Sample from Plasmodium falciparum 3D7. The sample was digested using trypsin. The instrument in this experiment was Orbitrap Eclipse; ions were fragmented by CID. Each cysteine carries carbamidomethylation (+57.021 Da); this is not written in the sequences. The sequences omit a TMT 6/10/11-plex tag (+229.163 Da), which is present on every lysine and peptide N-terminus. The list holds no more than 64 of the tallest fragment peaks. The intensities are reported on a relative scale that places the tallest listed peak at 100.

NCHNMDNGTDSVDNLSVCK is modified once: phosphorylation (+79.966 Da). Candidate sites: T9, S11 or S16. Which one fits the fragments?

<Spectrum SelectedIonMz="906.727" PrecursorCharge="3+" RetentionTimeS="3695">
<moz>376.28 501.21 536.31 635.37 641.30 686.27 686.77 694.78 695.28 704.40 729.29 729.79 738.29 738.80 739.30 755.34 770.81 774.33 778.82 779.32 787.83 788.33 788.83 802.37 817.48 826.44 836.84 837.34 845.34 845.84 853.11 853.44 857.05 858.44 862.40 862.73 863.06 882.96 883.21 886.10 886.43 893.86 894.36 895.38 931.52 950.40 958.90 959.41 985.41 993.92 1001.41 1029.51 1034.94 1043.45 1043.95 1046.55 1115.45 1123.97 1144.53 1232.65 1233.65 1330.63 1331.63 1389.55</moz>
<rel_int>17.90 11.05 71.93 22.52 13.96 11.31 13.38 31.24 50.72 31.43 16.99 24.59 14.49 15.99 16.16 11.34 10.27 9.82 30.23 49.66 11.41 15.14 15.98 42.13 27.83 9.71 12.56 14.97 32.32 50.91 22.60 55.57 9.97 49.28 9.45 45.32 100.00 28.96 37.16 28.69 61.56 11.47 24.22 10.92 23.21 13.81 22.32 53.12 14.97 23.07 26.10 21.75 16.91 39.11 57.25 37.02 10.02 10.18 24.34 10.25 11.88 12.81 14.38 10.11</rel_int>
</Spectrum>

There is a fit between b13++ at 845.34, b15++ at 958.90 and y7 at 1144.53 and S16, and none between b13++ at 845.34, b15++ at 958.90 and y7 at 1144.53 and S11. b10++ at 694.78, b13++ at 845.34 and y7 at 1144.53: consistent with S16, not with T9. Localized to S16: NCHNMDNGTDSVDNLS(ph)VCK.

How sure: 0.99
Annotation:
y2	536.31
b13++ isotope	845.84
b10++ isotope	695.28
b12-H2O++ isotope	779.32
y4	802.37
y7-H3PO4	1046.55
b13++	845.34
y4-H3PO4	704.40
b10++	694.78
b12-H2O++	778.82
y5-H3PO4	817.48
b6	1001.41
b11-H2O++ isotope	729.79
y7	1144.53
b14-NH3++ isotope	894.36
y6-H3PO4	931.52
y3	635.37
b15++	958.90
y6	1029.51
y1	376.28
b11-H2O++	729.29
b11++ 2nd isotope	739.30
b11++ isotope	738.80
b12++ 2nd isotope	788.83
b12++ isotope	788.33
b13-NH3++ isotope	837.34
b11++	738.29
y9 isotope	1331.63
b3	641.30
b15-NH3++	950.40
b10-NH3++ isotope	686.77
y9	1330.63
b13-NH3++	836.84
y9-H3PO4 isotope	1233.65
b14-NH3++	893.86
b12++	787.83
b4	755.34
b10-NH3++	686.27
b6++	501.21
y9-H3PO4	1232.65
b7	1115.45